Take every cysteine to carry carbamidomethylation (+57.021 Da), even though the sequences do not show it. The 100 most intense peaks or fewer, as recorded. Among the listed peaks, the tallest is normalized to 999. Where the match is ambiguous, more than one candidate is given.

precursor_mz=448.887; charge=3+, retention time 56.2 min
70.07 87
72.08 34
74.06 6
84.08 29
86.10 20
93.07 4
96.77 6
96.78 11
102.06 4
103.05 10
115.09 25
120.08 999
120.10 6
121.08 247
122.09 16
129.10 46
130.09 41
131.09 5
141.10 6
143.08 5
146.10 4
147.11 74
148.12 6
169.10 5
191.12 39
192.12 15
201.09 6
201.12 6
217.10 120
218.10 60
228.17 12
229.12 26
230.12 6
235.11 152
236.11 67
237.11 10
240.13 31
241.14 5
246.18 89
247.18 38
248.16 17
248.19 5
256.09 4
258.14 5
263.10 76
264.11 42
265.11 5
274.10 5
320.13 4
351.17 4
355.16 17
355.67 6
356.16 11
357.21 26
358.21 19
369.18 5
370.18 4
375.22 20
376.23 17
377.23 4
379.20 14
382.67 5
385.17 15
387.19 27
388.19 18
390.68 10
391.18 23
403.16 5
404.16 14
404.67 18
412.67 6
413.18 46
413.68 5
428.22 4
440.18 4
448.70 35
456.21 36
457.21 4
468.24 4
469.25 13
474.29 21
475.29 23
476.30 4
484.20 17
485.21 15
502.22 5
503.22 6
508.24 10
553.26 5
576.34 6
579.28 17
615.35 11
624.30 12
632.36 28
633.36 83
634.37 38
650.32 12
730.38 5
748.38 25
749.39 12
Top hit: APTGEPAAAAEMTK (prob. 90%)
Monoisotopic mass: 1343.6391 Da; Share of listed intensity explained: 13%; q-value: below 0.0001; Protein's organism: Escherichia coli; Order taken from the database: A1-P2, T3-E5
Fragment ions: 70.07 = imm. P, 147.11 = y1, 129.10 = y1-18, 130.09 = y1-17, 456.21 = b5, 84.08 = imm. K-17, 248.16 = y2, 579.28 = y5, 379.20 = y3, 624.30 = b7, 650.32 = y6, 508.24 = y4, 148.12 = y1 isotope, 141.10 = a2, 74.06 = y1^2, 553.26 = b6, 169.10 = b2, 131.09 = y1-17 isotope, 102.06 = imm. E, 457.21 = b5 isotope
Likely also present: FDGTVEVK (2+), giving 246.18 = y2, 263.10 = b2, 320.13 = b3, 375.22 = y3, 474.29 = y4, 632.36 = y6

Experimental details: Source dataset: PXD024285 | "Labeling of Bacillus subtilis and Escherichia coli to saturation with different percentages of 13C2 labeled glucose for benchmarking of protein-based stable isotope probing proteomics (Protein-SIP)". Species in the dataset: Escherichia coli and Bacillus subtilis subsp. subtilis 6051-HGW. Cell pellets lysed in SDS/DTT buffer at 95 °C, FASP tryptic digestion; 400-800 ng peptides on C18 precolumn and 50 cm PepMap C18 column, 140 min gradient, Q Exactive Plus, MS1 resolution 70,000, data-dependent MS/MS. Recorded for this sample: strain: K12; material: cells; medium: M9 minimal medium with glucose; treatment: glucose-2-13C labeling; dose: 0% 13C2 glucose (natural abundance). Digestion of the proteins employed trypsin. Fragmentation was carried out by HCD, with Q Exactive Plus as the instrument.